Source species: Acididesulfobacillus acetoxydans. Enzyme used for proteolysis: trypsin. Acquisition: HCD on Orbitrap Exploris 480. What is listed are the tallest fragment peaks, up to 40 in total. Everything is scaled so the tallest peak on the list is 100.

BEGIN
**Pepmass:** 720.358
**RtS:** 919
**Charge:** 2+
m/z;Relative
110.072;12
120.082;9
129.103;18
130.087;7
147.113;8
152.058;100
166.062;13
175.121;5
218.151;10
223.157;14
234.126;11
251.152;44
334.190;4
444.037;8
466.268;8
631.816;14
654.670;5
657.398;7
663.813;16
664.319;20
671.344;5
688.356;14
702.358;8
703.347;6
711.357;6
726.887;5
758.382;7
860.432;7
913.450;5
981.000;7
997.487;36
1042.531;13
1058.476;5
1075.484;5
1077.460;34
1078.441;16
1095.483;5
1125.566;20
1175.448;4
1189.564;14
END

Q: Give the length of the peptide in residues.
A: 12 residues in total.

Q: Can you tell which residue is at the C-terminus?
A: Lysine (K)

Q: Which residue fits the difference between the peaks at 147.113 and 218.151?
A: Between the peaks lies a gap of 71.038, matching alanine (A), for which the residue mass is 71.037.

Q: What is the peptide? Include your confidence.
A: LHM(+15.99)GQVYETFAK - high, 99%

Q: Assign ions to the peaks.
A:
147.113 → y(1)
218.151 → y(2)
466.268 → y(4)
758.382 → y(6)
1042.531 → y(9)
1189.564 → y(10)
663.813 → y(11)²⁺
251.152 → b(2)
1075.484 → b(9)
129.103 → y(1)-H2O
130.087 → y(1)-NH3
1125.566 → y(10)-CH4SO
631.816 → y(11)-CH4SO²⁺
334.190 → b(3)-CH4SO
664.319 → b(6)-H2O
1058.476 → b(9)-NH3
223.157 → a(2)
688.356 → parent-CH4SO²⁺
711.357 → parent-H2O²⁺
110.072 → immonium H
120.082 → immonium F

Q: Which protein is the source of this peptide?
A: Uncharacterized protein (DEACI_0770, A0A8S0XBU8), residues 58 to 69.

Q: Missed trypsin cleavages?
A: No missed cleavages.

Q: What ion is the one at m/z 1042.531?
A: The ion at m/z 1042.531 is y(9), corresponding to the last 9 residues (GQVYETFAK), charge 1+.